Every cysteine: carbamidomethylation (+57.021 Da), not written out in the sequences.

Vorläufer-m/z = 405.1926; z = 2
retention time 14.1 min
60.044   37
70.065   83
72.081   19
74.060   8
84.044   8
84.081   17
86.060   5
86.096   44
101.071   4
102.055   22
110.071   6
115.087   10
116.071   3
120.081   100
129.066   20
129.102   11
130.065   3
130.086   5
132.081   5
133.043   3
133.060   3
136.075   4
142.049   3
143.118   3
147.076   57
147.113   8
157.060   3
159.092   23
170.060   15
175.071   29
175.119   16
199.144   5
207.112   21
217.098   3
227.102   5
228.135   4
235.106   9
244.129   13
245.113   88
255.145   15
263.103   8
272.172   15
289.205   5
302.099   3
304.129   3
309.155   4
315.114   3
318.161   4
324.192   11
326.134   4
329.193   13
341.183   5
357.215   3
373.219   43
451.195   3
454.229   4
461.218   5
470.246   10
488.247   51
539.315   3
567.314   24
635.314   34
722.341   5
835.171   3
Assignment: SSFDTPR 99%
PTMs: none | Theoretical neutral mass: 808.3715 Da | Precursor error: -1.1 ppm | Explained intensity: 55% | Backbone bonds with an ion: 6 of 6 | Order not fixed by the main ion series: none
Interpreted peaks:
  60.044 a1
  70.065 imm P
  74.060 imm T
  120.081 imm F
  147.076 a2
  157.060 b2-18
  175.071 b2
  175.119 y1
  207.112 SF-28 internal
  217.098 SF-18 internal
  235.106 SF internal
  255.145 y2-17
  263.103 FD internal
  272.172 y2
  304.129 b3-18
  309.155 y5-18^2+
  318.161 y5^2+
  373.219 y3
  488.247 y4
  635.314 y5
  722.341 y6

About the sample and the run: Conditions of this sample: organism: Arabidopsis thaliana; strain: Columbia; material: leaf apoplastic fluid; genotype: wild type; extract: Lys-C/trypsin digest. Proteolysis: trypsin. Which instrument and fragmentation? Q Exactive and HCD.